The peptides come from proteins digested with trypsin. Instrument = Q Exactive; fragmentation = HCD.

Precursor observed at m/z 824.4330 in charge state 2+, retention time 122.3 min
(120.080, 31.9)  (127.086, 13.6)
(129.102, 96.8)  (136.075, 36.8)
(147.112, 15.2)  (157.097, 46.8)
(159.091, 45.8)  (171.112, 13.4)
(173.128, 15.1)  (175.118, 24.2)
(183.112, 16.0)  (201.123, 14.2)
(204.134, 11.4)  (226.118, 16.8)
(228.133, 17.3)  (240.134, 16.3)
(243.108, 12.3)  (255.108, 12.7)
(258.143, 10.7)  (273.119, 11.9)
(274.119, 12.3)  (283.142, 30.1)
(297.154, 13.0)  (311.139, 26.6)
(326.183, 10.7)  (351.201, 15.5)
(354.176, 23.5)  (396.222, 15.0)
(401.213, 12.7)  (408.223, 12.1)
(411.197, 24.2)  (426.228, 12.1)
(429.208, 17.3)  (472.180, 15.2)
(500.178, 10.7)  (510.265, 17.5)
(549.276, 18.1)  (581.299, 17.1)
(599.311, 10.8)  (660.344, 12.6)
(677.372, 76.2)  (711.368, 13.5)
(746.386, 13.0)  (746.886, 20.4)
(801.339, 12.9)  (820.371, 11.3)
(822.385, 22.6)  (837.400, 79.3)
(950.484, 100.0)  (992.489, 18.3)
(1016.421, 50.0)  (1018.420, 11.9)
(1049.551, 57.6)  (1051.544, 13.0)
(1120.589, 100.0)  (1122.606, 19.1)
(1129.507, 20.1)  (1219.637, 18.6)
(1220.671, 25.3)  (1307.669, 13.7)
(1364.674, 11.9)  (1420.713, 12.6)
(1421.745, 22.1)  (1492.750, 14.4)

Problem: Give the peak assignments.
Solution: {"147.11": "y(1) +K", "677.37": "y(5)", "837.40": "y(6) +C[Carbamidomethyl]", "950.48": "y(7) +L", "1049.55": "y(8) +V", "1120.59": "y(9) +A", "746.39": "y(14)(2+)", "157.10": "b(2) +GV", "228.13": "b(3) +A", "429.21": "b(6) +GGS", "599.31": "b(8) +VA", "660.34": "y(5)-NH3", "820.37": "y(6)-NH3", "411.20": "b(6)-H2O", "510.27": "b(7)-H2O", "581.30": "b(8)-H2O", "129.10": "a(2)", "401.21": "a(6)", "171.11": "internal VA", "240.13": "internal SVA-H2O", "258.14": "internal SVA", "273.12": "internal AGGS", "274.12": "internal LC[Carbamidomethyl]", "136.08": "imm(Y)", "746.89": "y(14)(2+) M+1"}

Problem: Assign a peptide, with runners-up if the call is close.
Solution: {"GVAGGSVAVLC[Carbamidomethyl]PYNRK": "high, 99%"}

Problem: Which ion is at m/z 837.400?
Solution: You are looking at y(6) at m/z 837.400, which corresponds to the last 6 residues (CPYNRK), charge 1+.

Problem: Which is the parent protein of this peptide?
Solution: Polymeric immunoglobulin receptor (PIGR, P01833, Homo sapiens), residues 361 to 376.

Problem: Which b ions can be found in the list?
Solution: b2, b3, b6 and b8.

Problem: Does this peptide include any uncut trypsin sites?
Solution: Missed cleavage count: 1; located after R15.